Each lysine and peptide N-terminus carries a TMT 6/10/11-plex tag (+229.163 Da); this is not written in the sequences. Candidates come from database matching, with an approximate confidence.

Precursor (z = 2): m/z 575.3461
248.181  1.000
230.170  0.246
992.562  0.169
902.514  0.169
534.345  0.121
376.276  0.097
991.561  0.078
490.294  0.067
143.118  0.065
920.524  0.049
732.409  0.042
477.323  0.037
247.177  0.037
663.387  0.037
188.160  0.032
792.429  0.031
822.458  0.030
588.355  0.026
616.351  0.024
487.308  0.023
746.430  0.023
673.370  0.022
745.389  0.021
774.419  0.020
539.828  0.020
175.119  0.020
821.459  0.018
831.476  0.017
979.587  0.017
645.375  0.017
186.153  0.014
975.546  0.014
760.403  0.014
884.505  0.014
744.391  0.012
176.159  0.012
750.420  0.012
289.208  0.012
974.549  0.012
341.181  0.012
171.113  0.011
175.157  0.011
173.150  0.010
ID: GSELGTK
Chance of being right: 40%
Other possibilities: DASIGTK, 15%; other, 45%
Peak assignments (top candidate): 376.276 is y1; 477.323 is y2; 534.345 is y3; 616.351 is b4; 673.370 is b5; 774.419 is b6; 588.355 is a4; 645.375 is a5; 746.430 is a6; 230.170 is cleaved tag

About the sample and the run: Sample species: Homo sapiens. Sample conditions: strain: HUDEP2; material: cells; mixed conditions: wild type and HBB knockout. Protease: trypsin. Setup: LTQ Orbitrap, HCD.